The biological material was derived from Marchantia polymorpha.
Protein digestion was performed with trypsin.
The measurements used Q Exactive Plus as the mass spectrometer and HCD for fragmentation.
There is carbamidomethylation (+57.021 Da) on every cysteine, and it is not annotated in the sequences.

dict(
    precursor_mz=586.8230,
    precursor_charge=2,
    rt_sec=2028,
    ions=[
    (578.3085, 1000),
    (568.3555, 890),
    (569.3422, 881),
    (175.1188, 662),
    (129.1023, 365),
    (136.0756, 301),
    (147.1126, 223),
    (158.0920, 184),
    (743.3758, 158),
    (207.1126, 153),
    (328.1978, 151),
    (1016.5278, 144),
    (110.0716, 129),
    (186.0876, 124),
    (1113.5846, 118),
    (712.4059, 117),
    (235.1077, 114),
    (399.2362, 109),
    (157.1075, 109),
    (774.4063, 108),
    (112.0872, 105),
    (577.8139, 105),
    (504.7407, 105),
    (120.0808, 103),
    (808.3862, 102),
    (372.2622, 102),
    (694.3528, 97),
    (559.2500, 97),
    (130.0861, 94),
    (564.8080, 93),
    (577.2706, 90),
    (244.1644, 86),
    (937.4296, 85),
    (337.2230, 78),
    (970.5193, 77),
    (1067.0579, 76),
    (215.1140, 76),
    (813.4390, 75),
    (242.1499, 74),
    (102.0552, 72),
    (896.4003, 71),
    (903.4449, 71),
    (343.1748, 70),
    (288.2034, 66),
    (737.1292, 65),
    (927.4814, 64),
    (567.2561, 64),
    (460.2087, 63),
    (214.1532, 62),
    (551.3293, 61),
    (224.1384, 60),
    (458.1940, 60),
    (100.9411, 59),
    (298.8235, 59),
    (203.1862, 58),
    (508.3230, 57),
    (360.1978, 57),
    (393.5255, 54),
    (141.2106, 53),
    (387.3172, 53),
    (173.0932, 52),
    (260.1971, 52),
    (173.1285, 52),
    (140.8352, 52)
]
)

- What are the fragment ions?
  102.0552 [immonium E], 112.0872 [immonium R-NH3], 157.1075 [y1-H2O], 158.0920 [y1-NH3], 175.1188 [y1], 186.0876 [int(GGA)], 343.1748 [y4-NH3], 360.1978 [y4], 399.2362 [b3], 577.8139 [p-H2O++], 578.3085 [p-NH3++], 712.4059 [b6], 774.4063 [y8], 813.4390 [b7], 903.4449 [y9], 927.4814 [b9], 1016.5278 [y10]

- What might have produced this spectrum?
  RLEAELTGGAR
Estimated probability: 99%
Other contenders: -

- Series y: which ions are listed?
  y1, y4, y8, y9 and y10.

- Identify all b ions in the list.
  b3, b6, b7 and b9.

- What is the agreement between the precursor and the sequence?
  Using the theoretical m/z of 586.8227, one obtains an error of +0.4 ppm.